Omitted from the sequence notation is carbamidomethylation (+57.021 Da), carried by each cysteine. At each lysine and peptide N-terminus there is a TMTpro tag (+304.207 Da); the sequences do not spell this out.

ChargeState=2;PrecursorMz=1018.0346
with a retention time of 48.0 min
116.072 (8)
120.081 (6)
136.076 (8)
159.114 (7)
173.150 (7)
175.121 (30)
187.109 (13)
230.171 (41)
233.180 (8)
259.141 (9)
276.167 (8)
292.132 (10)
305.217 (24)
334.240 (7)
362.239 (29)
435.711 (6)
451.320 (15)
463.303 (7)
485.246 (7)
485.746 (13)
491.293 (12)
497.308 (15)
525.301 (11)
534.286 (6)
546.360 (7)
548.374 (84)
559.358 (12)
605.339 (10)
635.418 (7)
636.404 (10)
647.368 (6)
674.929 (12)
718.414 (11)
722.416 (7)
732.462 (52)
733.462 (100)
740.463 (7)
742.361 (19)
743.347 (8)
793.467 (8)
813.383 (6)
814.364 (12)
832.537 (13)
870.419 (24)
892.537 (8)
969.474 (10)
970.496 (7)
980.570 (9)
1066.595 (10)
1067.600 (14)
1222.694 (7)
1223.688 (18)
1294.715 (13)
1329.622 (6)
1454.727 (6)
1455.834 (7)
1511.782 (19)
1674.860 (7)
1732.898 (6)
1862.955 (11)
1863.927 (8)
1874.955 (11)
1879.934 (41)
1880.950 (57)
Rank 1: GYGCAGVSSVAYGLLTR, very high
Elemental formula: C83[13C]7H144N22[15N]2O27S | Calculated monoisotopic mass: 2034.0529 Da | Mass error: +0.9 ppm | Intensity explained: 27% | Bonds covered: 12 of 16 | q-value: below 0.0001 | Source protein: Glutaryl-CoA dehydrogenase, mitochondrial (Gcdh, Q60759) | Organism: Mus musculus | Observed mass: 2034.055 Da | Order not fixed by the main ion series: G3-C4, G13-L15
Explained peaks:
y1	175.121
b1	362.239
b6	870.419
whole tag	305.217
b4	742.361
a2	497.308
y5	559.358
b2	525.301
y10	1066.595
int. AYG	292.132
b7	969.474
y2-NH3	259.141
imm Y	136.076
y2	276.167
y8	892.537
y7	793.467
y6	722.416
y12	1222.694
a1	334.240
y13++	647.368
b5	813.383

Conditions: Material from Mus musculus was analysed. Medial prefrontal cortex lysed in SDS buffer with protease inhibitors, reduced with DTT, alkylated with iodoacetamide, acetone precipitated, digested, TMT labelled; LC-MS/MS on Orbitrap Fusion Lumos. Recorded for this sample: material: medial prefrontal cortex. Proteolysis: trypsin. The data come from Orbitrap Fusion Lumos.